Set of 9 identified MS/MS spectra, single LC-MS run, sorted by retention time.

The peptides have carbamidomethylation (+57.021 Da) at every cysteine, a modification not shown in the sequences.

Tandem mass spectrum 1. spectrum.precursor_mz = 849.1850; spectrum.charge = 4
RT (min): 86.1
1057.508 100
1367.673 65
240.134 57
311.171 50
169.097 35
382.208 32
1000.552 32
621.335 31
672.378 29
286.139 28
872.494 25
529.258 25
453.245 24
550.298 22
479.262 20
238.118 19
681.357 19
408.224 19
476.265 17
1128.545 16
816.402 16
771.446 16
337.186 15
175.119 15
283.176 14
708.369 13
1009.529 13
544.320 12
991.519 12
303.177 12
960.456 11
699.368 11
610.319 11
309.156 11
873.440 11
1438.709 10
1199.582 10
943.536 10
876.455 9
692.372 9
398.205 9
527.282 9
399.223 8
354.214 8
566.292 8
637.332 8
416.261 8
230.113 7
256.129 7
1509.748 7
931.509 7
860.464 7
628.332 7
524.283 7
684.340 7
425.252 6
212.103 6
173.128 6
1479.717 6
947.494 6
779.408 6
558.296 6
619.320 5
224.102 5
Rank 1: ADVIGATAPAAAPASAAPAPAAAAAPAAAPSGPGADMVAR
Confidence: 90%
Other contenders: -
Residues whose order the peaks leave open: A1-V3, G5-A6, P9-A12, P13-A23, P26-A27, S31-G32, P33-D36, M37-A39
Fragment annotation:
175.119	y1
212.103	GPG internal
230.113	GAT internal
238.118	PAS-H2O internal
240.134	APA internal
256.129	PAS internal
286.139	b3
311.171	APAA internal
337.186	APAP internal
382.208	PAAAA internal
398.205	PASAA internal
399.223	b4
408.224	PAAAP internal
453.245	PAAAAA internal
476.265	y4
479.262	PAAAPA internal
527.282	b6
529.258	y11 2+
610.319	b7-H2O
628.332	b7
681.357	b8-H2O
684.340	y15 2+
699.368	b8
816.402	y8
960.456	y10
991.519	b12-H2O
1009.529	b12
1057.508	y11
1128.545	y12
1199.582	y13
1367.673	y15
1438.709	y16
1509.748	y17
Likely co-fragmented peptide: ASTQSEAEYVSDGGYGATVQQLQR [z=3] - y2 303.177, y3 416.261, y4 544.320, y5 672.378, y6 771.446, y7 872.494, y8 943.536, y9 1000.552, y14 1479.717

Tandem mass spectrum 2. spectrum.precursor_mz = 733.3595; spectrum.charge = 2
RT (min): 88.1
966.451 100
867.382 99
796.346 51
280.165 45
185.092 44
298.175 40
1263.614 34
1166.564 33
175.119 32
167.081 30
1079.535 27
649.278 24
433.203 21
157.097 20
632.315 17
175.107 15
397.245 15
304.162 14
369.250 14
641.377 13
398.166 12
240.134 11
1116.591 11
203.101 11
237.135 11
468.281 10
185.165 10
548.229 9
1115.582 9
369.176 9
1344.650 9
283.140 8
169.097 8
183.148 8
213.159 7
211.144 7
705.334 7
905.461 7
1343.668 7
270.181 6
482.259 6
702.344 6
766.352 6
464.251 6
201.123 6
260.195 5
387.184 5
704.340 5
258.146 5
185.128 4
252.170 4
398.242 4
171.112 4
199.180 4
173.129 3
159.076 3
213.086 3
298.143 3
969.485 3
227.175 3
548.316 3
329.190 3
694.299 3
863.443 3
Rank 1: TTPSIVAFTDEER
Confidence: 99%
Other contenders: -
Residues whose order the peaks leave open: none
Fragment annotation:
171.112	VA internal
173.129	SI-CO internal
175.107	a2
175.119	y1
185.092	b2-H2O
185.165	IV-CO internal
201.123	SI internal
203.101	b2
213.159	IV internal
280.165	PSI-H2O internal
298.175	PSI internal
304.162	y2
369.176	b4-H2O
387.184	b4
397.245	PSIV internal
433.203	y3
468.281	PSIVA internal
482.259	b5-H2O
548.229	y4
632.315	y11 2+
649.278	y5
796.346	y6
867.382	y7
966.451	y8
1079.535	y9
1166.564	y10
1263.614	y11

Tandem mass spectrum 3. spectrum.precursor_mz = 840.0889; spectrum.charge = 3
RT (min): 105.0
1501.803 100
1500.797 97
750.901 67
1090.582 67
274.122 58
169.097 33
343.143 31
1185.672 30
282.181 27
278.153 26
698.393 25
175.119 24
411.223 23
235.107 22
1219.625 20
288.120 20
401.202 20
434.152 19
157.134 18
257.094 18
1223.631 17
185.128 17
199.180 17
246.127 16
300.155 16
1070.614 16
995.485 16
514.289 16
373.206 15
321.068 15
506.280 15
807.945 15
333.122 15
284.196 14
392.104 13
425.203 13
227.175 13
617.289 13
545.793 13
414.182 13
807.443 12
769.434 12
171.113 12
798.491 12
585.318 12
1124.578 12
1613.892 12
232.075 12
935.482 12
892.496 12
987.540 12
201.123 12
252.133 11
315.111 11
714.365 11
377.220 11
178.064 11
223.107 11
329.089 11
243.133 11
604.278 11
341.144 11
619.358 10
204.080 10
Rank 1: LCCATEGIIPALEPSHALAHVMK
Confidence: 99%
Other contenders: -
Residues whose order the peaks leave open: L1-C2, A4-E6, G7-I8, P10-L12, P14-H16, A19-H20, M22-K23
Fragment annotation:
246.127	a2
274.122	b2
278.153	y2
282.181	IPA internal
284.196	GII internal
288.120	TEG internal
300.155	EGI internal
315.111	CAT-H2O internal
333.122	CAT internal
377.220	y3
392.104	CCA internal
401.202	TEGI internal
411.223	PALE internal
434.152	b3
545.793	y10 2+
585.318	y5
698.393	y6
750.901	y14 2+
769.434	y7
807.443	y15 2+
807.945	y15 2+ 13C
892.496	y17 2+
1090.582	y10
1219.625	y11
1500.797	y14
1501.803	y14 13C
1613.892	y15

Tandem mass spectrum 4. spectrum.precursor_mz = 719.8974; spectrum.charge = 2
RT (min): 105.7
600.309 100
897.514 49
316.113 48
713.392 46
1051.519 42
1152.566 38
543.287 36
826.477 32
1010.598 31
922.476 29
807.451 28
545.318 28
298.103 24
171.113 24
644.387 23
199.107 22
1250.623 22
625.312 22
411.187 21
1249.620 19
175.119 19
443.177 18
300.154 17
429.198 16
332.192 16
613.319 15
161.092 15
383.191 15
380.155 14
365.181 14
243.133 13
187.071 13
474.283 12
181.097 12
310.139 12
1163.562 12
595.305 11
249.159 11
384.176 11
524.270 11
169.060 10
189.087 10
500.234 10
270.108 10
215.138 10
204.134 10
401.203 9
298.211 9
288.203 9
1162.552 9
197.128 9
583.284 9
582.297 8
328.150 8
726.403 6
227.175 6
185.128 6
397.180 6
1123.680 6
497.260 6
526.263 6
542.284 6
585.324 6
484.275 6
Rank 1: EGEILALLGPNGAGK
Confidence: 99%
Other contenders: -
Residues whose order the peaks leave open: E1-G2, P10-N11, G12-A13, G14-K15
Fragment annotation:
169.060	b2-H2O
171.113	LG internal
185.128	LA internal
187.071	b2
204.134	y2
215.138	EI-CO internal
227.175	IL internal
243.133	EI internal
298.103	b3-H2O
298.211	ILA internal
300.154	GEI internal
316.113	b3
332.192	y4
397.180	PNGAG internal
401.203	a4
411.187	b4-H2O
429.198	b4
524.270	b5-H2O
526.263	y6-NH3
542.284	b5
543.287	y6
583.284	y7-NH3
585.324	a6
595.305	b6-H2O
600.309	y7
613.319	b6
713.392	y8
726.403	b7
826.477	y9
897.514	y10
1010.598	y11
1123.680	y12
Likely co-fragmented peptide: TSPTEDYVAWLR [z=2] - y1 175.119, b2 189.087, y2 288.203, y3 474.283, y4 545.318, y5 644.387, y6 807.451, y7 922.476, y8 1051.519, y9 1152.566, y10 1249.620

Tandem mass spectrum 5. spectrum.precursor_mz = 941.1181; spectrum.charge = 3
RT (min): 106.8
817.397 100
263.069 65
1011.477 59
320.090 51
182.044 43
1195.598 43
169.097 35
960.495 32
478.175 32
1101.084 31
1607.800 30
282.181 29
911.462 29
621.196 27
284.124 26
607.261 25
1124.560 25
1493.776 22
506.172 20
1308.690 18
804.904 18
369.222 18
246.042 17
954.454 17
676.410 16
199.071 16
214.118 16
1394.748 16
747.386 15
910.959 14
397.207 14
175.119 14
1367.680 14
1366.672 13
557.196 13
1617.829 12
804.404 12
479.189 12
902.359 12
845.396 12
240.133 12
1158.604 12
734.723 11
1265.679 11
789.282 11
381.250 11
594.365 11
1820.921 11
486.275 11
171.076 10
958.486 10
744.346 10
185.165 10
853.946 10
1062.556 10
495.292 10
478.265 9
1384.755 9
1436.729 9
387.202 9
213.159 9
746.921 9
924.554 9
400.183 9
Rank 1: DM[Oxidation]GWDPAIVNVNGGAIAIGHPIGASGCR
Confidence: 99%
Other contenders: -
Residues whose order the peaks leave open: D1-M2, P6-A7, G14-A15, P21-I22, G23-C27
Fragment annotation:
169.097	PA internal
175.119	y1
185.165	IV-CO internal
199.071	b2-CH4SO
213.159	IV internal
214.118	VN internal
263.069	b2
282.181	PAI internal
284.124	DPA internal
320.090	b3
381.250	PAIV internal
397.207	DPAI internal
478.175	a4
495.292	PAIVN internal
506.172	b4
557.196	b5-CH4SO
607.261	y6
621.196	b5
747.386	y16 2+
789.282	b7
804.404	y17 2+
804.904	y17 2+ 13C
817.397	y8
853.946	y18 2+
902.359	b8
910.959	y19 2+
911.462	y19 2+ 13C
954.454	y9
960.495	y20 2+
1011.477	y10
1101.084	y23 2+
1124.560	y11
1158.604	y24 2+
1195.598	y12
1308.690	y13
1436.729	y15
1493.776	y16
1607.800	y17
1820.921	y19

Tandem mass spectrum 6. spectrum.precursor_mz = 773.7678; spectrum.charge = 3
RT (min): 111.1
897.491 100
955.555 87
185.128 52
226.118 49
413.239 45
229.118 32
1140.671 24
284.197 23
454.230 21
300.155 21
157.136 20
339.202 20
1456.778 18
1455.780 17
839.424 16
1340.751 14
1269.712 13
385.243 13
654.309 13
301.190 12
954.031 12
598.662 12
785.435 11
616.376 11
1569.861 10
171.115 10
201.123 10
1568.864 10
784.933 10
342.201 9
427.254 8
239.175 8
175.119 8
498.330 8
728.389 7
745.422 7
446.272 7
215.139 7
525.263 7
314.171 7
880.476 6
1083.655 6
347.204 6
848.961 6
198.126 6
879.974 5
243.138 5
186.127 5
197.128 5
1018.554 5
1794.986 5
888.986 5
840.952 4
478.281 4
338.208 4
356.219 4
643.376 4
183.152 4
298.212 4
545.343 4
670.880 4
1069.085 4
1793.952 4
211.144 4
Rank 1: LAVEIPQIDAEGKPLEAVVTAR
Confidence: 99%
Other contenders: -
Residues whose order the peaks leave open: L1-A2, P14-L15, T20-A21
Fragment annotation:
157.136	a2
175.119	y1
185.128	b2
201.123	VT internal
211.144	IP internal
226.118	PQ internal
229.118	VE internal
284.197	b3
300.155	AVE internal
314.171	LEA internal
339.202	IPQ internal
342.201	VEI internal
347.204	y3
385.243	a4
413.239	b4
446.272	y4
454.230	PQID internal
478.281	y9 2+
525.263	PQIDA internal
545.343	y5
616.376	y6
654.309	PQIDAE internal
670.880	y13 2+
728.389	y14 2+
745.422	y7
784.933	y15 2+
785.435	y15 2+ 13C
848.961	y16 2+
897.491	y17 2+
954.031	y18 2+
955.555	y9
1018.554	y19 2+
1083.655	y10
1140.671	y11
1269.712	y12
1340.751	y13
1455.780	y14
1456.778	y14 13C
1568.864	y15
1569.861	y15 13C

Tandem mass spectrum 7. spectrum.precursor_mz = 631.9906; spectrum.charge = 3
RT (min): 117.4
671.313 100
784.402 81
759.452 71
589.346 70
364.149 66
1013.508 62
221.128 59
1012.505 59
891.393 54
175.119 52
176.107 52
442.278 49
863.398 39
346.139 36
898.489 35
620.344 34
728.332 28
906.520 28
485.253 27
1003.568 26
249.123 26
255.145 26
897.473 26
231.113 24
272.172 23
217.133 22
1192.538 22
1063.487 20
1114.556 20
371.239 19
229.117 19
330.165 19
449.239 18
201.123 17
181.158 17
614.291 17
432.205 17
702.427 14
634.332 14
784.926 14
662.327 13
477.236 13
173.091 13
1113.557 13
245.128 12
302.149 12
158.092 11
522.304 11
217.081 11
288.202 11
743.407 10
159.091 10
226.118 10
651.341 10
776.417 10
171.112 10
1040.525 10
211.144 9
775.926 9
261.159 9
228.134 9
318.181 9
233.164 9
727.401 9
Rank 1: NDLRDNYPFGLFAVPR
Confidence: 99%
Other contenders: -
Residues whose order the peaks leave open: N1-D5
Fragment annotation:
158.092	y1-NH3
175.119	y1
255.145	y2-NH3
272.172	y2
302.149	PFG internal
318.181	FGL internal
371.239	y3
442.278	y4
589.346	y5
614.291	b5
702.427	y6
728.332	b6
759.452	y7
863.398	a7
891.393	b7
906.520	y8
1003.568	y9
1192.538	b10
Likely co-fragmented peptide: FTDLLGEFYR [z=2] - b2 249.123, b3 364.149, b4 477.236, y3 485.253, y5 671.313, y6 784.402, y8 1012.505, y9 1113.557

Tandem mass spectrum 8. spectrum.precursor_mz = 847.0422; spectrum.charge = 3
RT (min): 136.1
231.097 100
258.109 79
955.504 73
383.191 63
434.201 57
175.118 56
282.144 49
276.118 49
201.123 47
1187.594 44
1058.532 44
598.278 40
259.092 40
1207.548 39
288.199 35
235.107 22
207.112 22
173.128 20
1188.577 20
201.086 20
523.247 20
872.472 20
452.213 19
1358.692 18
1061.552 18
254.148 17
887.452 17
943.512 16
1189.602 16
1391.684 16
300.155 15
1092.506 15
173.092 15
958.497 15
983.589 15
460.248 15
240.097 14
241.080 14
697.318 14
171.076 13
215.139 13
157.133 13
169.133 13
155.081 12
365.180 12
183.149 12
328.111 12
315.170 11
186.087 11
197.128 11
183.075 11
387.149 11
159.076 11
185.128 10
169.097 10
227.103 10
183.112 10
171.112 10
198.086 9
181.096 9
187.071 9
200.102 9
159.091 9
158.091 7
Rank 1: [Gln->pyro-Glu]-QAVTSAGMGCMAALDAERFLAEQE
Confidence: 90%
Other contenders: -
Residues whose order the peaks leave open: Q1-A2, S5-G7, M8-A12, A13-L14, D15-E22, Q23-E24
Fragment annotation:
155.081	a2
183.075	b2
254.148	a3
258.109	y2-H2O
259.092	y2-NH3
276.118	y2
282.144	b3
300.155	ALD internal
365.180	b4-H2O
383.191	b4
387.149	y3-H2O
452.213	b5-H2O
523.247	b6-H2O
598.278	b7
1207.548	y10
1391.684	y12

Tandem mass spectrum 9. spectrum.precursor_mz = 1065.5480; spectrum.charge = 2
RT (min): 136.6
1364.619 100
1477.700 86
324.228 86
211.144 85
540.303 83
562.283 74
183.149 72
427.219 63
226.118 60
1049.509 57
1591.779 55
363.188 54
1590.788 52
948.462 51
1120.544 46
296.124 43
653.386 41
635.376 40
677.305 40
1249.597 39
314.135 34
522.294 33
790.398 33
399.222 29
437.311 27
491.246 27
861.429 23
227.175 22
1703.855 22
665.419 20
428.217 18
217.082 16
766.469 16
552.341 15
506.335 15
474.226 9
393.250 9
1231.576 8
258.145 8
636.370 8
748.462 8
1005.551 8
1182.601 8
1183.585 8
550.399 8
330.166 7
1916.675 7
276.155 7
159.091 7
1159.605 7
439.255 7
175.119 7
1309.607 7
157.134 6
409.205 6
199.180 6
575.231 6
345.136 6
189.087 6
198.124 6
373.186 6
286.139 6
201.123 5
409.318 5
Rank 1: DTPILLLDEATSALDAQSEK
Confidence: 99%
Other contenders: -
Residues whose order the peaks leave open: D1-T2, E19-K20
Fragment annotation:
183.149	PI-CO internal
189.087	a2
199.180	IL-CO internal
211.144	PI internal
217.082	b2
227.175	IL internal
258.145	y2-H2O
276.155	y2
286.139	a3
296.124	b3-H2O
314.135	b3
324.228	PIL internal
363.188	y3
399.222	a4
409.205	b4-H2O
427.219	b4
428.217	LDAQ internal
437.311	PILL internal
491.246	y4
522.294	b5-H2O
540.303	b5
550.399	PILLL internal
562.283	y5
635.376	b6-H2O
653.386	b6
665.419	PILLLD internal
677.305	y6
748.462	b7-H2O
766.469	b7
790.398	y7
861.429	y8
948.462	y9
1049.509	y10
1120.544	y11
1231.576	y12-H2O
1249.597	y12
1364.619	y13
1477.700	y14
1590.788	y15
1591.779	y15 13C
1703.855	y16

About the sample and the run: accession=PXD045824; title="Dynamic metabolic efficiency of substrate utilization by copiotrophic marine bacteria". Species in the dataset: Alteromonas macleodii and Ruegeria pomeroyi DSS-3. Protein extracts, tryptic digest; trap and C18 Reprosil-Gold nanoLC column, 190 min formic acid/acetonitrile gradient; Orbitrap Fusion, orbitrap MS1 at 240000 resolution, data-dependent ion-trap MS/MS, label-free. Sample conditions: strain: DSS-3; material: cells; medium: acetate. The protein sample was treated with trypsin for digestion. The mass spectrometer was Orbitrap Fusion.